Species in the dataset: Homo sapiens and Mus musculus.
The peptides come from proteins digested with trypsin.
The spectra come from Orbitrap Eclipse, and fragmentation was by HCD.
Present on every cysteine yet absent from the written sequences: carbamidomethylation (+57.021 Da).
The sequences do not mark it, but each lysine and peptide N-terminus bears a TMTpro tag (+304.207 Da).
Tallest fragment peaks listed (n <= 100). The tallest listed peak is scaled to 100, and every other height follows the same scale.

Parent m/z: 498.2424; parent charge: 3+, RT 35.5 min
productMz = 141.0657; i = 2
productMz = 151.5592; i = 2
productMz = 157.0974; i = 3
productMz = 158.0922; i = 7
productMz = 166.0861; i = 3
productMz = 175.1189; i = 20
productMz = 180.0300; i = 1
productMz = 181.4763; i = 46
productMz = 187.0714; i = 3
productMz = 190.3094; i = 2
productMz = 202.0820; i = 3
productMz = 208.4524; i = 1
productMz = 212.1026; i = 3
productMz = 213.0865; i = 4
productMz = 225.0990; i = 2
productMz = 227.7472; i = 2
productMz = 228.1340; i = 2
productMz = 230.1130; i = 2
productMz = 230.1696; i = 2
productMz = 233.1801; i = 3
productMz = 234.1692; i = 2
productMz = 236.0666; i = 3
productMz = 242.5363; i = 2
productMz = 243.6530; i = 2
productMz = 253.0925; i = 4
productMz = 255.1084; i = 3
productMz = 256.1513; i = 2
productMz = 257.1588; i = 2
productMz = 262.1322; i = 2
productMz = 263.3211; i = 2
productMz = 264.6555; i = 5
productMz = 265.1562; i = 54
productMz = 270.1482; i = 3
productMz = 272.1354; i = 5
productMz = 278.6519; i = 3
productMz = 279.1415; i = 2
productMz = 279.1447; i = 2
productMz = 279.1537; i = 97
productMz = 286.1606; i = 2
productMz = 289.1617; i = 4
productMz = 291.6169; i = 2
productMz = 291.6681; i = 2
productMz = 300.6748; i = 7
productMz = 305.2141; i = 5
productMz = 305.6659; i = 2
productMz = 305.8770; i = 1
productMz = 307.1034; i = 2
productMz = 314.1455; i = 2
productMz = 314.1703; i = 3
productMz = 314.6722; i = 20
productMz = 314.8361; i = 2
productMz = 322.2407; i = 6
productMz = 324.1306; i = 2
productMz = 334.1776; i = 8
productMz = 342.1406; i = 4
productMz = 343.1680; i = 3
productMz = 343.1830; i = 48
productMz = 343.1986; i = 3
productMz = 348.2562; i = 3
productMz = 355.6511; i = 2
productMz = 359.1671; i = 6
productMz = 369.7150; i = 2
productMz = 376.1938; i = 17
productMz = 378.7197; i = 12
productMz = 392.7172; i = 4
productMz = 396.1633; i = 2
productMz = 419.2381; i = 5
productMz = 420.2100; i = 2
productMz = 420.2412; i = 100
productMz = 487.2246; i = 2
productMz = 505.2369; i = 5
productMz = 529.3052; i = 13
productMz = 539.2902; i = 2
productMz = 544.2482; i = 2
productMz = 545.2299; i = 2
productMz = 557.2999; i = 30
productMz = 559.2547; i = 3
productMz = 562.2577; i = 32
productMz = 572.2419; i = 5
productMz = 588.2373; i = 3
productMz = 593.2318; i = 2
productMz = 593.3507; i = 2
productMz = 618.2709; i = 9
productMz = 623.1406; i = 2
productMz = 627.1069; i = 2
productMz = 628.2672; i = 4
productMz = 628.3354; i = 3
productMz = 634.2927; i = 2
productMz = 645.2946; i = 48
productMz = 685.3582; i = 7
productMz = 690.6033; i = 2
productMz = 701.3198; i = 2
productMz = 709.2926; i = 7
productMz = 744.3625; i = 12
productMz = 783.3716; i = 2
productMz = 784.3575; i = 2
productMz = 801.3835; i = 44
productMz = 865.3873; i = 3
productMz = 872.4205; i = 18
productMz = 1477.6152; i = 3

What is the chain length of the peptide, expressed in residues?
Length: 11 residues.

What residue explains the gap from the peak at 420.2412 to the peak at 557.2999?
Measured gap 137.0587 versus residue mass 137.0589: a match to histidine (H).

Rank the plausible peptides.
DHAGVM[Oxidation]GESNR, almost certain, 99%

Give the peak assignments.
157.10: internal GV, 158.09: y1-NH3, 175.12: y1, 187.07: internal GE, 202.08: internal SN, 228.13: internal AGV, 270.15: b2-H2O++, 272.14: y2-NH3, 279.15: b2++, 289.16: y2, 305.21: cleaved tag, 305.67: b3-H2O++, 314.67: b3++, 334.18: b4-H2O++, 343.18: b4++, 359.17: y3-NH3, 376.19: y3, 392.72: b5++, 420.24: b1, 487.22: y4-H2O, 505.24: y4, 529.31: a2, 539.29: b2-H2O, 544.25: y5-H2O, 545.23: y5-NH3, 557.30: b2, 562.26: y5, 628.34: b3, 645.29: y6-CH4SO, 685.36: b4, 709.29: y6, 744.36: y7-CH4SO, 801.38: y8-CH4SO, 865.39: y8, 872.42: y9-CH4SO

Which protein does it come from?
Rap1 GTPase-GDP dissociation stimulator 1 (RAP1GDS1, P52306, Homo sapiens), residues 458 to 468; number of other genes with the same peptide: 2.

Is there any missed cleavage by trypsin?
It has none.

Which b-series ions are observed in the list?
b1, b2, b3, b4 and b5.